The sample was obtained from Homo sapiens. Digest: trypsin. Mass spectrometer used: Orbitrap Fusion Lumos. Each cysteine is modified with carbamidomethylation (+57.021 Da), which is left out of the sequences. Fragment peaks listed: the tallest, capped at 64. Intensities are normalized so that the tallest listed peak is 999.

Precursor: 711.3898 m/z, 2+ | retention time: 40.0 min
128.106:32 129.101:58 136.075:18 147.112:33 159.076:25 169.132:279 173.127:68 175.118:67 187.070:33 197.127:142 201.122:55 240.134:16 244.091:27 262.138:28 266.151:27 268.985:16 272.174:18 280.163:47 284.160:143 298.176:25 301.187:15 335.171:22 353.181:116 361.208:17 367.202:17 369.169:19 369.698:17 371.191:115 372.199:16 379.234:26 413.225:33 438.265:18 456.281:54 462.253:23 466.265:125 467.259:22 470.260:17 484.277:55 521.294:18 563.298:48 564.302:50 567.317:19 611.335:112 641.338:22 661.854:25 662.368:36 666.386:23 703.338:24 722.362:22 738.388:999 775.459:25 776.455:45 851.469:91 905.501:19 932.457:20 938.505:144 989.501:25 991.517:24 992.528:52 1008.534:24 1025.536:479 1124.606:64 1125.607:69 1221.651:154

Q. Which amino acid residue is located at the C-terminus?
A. R, arginine.

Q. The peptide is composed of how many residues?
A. Residues: 13.

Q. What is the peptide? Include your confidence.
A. VTPVSSIPVETHR
Probability correct: 0.99

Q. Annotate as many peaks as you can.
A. {"738.388": "y6", "1025.536": "y9", "169.132": "internal PV-CO", "1221.651": "y11", "938.505": "y8", "284.160": "internal PVS", "197.127": "internal PV", "466.265": "b5-H2O", "371.191": "internal PVSS", "611.335": "y11²⁺", "851.469": "y7", "1125.607": "y10+i", "173.127": "a2", "175.118": "y1", "1124.606": "y10", "201.122": "b2", "484.277": "b5", "456.281": "a5", "280.163": "b3-H2O", "413.225": "y3", "266.151": "internal PVS-H2O", "379.234": "b4-H2O", "298.176": "b3", "661.854": "y12²⁺", "666.386": "b7-H2O", "641.338": "y5", "369.698": "y6²⁺"}